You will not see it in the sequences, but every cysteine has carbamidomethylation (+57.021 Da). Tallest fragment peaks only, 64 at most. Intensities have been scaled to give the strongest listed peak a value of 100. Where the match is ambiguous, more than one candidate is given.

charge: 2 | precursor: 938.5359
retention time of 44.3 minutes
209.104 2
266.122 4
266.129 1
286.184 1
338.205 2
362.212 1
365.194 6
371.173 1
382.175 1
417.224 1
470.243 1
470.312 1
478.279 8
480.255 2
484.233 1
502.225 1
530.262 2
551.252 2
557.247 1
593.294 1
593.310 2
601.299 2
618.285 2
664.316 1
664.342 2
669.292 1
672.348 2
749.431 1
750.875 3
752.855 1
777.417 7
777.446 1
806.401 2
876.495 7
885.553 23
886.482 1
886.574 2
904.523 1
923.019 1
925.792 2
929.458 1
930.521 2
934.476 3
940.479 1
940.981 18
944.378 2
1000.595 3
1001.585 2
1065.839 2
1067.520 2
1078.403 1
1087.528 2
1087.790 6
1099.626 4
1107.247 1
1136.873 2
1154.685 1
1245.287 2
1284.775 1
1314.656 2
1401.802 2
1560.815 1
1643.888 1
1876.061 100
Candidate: AHGVIDAIVDPLTSALKR - near certain, 99%
Formula: C83H142N24O25
Calculated mass: 1875.0578 Da
Matched intensity: 63%
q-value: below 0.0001
Species: Caulobacter vibrioides
Stretches of unproven order: A1-H2, P11-R18
Fragment ions:
m/z 885.553: y8
m/z 1000.595: y9
m/z 209.104: b2
m/z 266.122: b3
m/z 365.194: b4
m/z 478.279: b5
m/z 593.310: b6
m/z 664.342: b7
m/z 777.417: b8
m/z 876.495: b9
m/z 286.184: y2-NH3
m/z 470.312: y4-NH3
m/z 749.431: a8
m/z 1876.061: parent

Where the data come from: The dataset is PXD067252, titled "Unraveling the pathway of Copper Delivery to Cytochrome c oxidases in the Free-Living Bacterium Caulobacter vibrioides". The sample material stems from Caulobacter vibrioides NA1000. Conditions of this sample: strain: NA1000; material: whole cells. The proteins underwent trypsin digestion. Measurements were performed with timsTOF Pro as the instrument.